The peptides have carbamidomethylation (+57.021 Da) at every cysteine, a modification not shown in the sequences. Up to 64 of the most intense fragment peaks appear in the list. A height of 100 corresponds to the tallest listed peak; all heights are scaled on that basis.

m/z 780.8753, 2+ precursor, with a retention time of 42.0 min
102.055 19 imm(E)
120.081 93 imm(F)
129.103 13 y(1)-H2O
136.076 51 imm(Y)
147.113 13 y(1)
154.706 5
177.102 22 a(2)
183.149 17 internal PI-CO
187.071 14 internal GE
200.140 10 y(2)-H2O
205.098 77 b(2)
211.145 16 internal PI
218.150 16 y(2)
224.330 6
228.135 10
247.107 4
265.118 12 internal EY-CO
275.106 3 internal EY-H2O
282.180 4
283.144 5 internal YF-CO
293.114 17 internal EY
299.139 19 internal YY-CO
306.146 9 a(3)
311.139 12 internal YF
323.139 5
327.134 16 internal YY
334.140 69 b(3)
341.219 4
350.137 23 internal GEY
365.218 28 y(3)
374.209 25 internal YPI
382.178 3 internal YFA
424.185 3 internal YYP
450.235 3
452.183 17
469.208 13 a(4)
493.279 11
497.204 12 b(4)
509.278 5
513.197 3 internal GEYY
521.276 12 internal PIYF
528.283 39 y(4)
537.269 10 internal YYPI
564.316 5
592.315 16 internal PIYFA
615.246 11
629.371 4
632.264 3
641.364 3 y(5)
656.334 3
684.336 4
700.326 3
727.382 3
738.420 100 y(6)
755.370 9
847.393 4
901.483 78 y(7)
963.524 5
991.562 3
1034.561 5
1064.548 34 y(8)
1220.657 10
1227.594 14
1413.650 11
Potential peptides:
1) FGEYYYPIYFAK 99%
Modifications: none
Elemental formula: C81H101N13O19
Calculated mass: 1559.7337 Da
Bonds covered: 10 of 11
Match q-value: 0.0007
Order not fixed by the main ion series: F1-G2

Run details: Species: Periplaneta americana. Experimental condition: material: brain tissue; treatment: commercial pesticide (Laxman Rekha). Digestion enzyme: trypsin. Mass spectrometer: Q Exactive. Fragmentation method: HCD.